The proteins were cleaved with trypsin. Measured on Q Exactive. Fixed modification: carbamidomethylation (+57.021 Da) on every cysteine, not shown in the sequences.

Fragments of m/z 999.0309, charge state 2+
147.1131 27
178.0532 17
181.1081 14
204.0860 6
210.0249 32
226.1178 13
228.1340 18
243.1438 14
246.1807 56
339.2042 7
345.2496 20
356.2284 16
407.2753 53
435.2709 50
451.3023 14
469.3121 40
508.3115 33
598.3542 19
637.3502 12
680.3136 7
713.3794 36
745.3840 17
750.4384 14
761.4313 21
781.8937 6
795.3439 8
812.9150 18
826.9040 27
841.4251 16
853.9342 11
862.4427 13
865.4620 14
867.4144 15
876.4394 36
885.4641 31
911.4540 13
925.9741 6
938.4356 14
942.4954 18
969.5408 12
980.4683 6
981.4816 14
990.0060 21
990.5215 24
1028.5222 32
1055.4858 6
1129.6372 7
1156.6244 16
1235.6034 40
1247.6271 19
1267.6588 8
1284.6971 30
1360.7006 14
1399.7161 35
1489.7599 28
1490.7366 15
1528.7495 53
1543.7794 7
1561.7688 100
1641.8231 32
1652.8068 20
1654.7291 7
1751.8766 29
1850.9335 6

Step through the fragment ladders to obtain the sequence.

Precursor neutral mass is 1996.047 Da (m/z 999.0309, charge state 2+).

Take water plus a proton (19.018) as the start and read the y series from the C-terminus:
y1 147.1131: +128.0953 = K
y2 246.1807: +99.0676 = V
y3 345.2496: +99.0689 = V
y4 508.3115: +163.0619 = Y
y5 637.3502: +129.0387 = E
y6 750.4384: +113.0882 = L/I
y7 865.4620: +115.0236 = D
y8 1028.5222: +163.0602 = Y
y9 1156.6244: +128.1022 = K
y10 1284.6971: +128.0727 = Q
y11 1399.7161: +115.0190 = D
y12 1528.7495: +129.0334 = E
y13 1641.8231: +113.0736 = L/I
MH+ minus the last y ion: 355.23 = a gap, left open

The b ions, taken from the N-terminus, build up from a proton (1.007):
b2 228.1340: +227.1267 = perhaps A + R, or L/I + N, or Q + V (order unknown)
b3 356.2284: +128.0944 = K
b4 469.3121: +113.0837 = L/I
b5 598.3542: +129.0421 = E
b6 713.3794: +115.0252 = D
b7 841.4251: +128.0457 = Q
b(n) 1247.6271: +406.2020 = a gap, left open
b(n) 1360.7006: +113.0735 = L/I
b(n) 1489.7599: +129.0593 = E
b(n) 1652.8068: +163.0469 = Y
b(n) 1751.8766: +99.0698 = V
b(n) 1850.9335: +99.0569 = V
Step from the last b ion to MH+ less water: 128.11 = K

These singly charged ions give only part of the sequence: (227.1267 Da)KLEDQKYDLEYVVK. Each L may be isoleucine.

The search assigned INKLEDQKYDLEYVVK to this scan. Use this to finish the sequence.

Gap 227.1267 -> IN (227.127)
Calculated mass 1996.052 Da; observed 1996.047 Da.

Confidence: confident, 99%
Fragment assignments: y1 147.1131; y2 246.1807; y3 345.2496; y4 508.3115; y5 637.3502; y6 750.4384; y7 865.4620; y8 1028.5222; y9 1156.6244; y10 1284.6971; y11 1399.7161; y12 1528.7495; y13 1641.8231; y14²⁺ 885.4641; y15²⁺ 942.4954; b2 228.1340; b3 356.2284; b4 469.3121; b5 598.3542; b6 713.3794; b7 841.4251; b8 969.5408; b10 1247.6271; b11 1360.7006; b12 1489.7599; b12²⁺ 745.3840; b13 1652.8068; b13²⁺ 826.9040; b14 1751.8766; b14²⁺ 876.4394; b15 1850.9335; b15²⁺ 925.9741; y10-NH3 1267.6588; y13-NH3²⁺ 812.9150; b3-NH3 339.2042; b4-H2O 451.3023; parent-NH3²⁺ 990.5215; int(NK) 243.1438
Probable second peptide in the scan: LLAHPTQPSLACAENFVK/2 at m/z 998.52, with b4 435.2709; b7 761.4313; y8 938.4356; b11 1129.6372; y11 1235.6034; y14 1561.7688